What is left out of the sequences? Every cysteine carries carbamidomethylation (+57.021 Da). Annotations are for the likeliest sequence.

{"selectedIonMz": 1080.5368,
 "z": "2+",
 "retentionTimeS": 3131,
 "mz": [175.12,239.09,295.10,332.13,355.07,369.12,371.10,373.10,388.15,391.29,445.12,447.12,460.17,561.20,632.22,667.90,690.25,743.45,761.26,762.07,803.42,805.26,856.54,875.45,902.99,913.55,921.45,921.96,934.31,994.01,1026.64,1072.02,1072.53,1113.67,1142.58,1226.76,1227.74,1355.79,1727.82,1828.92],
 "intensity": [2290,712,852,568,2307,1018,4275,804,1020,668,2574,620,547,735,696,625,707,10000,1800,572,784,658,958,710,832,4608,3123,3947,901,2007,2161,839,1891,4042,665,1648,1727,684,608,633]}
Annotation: 743.45 [y6]; 913.55 [y8]; 1113.67 [y10]; 175.12 [y1]; 1026.64 [y9]; 994.01 [y18++]; 1226.76 [y11]; 388.15 [internal GTND]; 856.54 [y7]; 934.31 [b8]; 1072.02 [prec-NH3++]; 561.20 [b5]; 690.25 [b6]; 1355.79 [y12]; 805.26 [b7]; 1828.92 [y16]; 332.13 [b3]
Peptide matches:
1. [+42.0106]-MGTNDEDELSLGLPTELKR | very strong
Error: +8.1 ppm; From protein: Reticulophagy regulator 1 (RETREG1, Q9H6L5); Position in protein: 357-375; Protein's organism: Homo sapiens

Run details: The specimen is from Homo sapiens. Note that fragmentation was by HCD.